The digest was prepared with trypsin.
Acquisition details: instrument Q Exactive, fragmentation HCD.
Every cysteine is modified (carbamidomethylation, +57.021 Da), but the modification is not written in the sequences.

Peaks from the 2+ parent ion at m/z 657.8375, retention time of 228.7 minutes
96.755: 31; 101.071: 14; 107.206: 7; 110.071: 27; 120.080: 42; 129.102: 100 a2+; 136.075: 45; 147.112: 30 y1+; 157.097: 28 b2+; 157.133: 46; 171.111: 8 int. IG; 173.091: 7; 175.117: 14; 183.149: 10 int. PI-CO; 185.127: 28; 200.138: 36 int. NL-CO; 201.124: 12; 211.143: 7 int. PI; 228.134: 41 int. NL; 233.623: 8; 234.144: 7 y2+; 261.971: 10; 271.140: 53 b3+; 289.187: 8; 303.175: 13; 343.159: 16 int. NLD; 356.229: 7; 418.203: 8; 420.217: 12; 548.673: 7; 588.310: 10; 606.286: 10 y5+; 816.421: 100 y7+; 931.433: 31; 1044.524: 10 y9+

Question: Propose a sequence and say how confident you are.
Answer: GVNLDPIGEWSK, near certain, 99%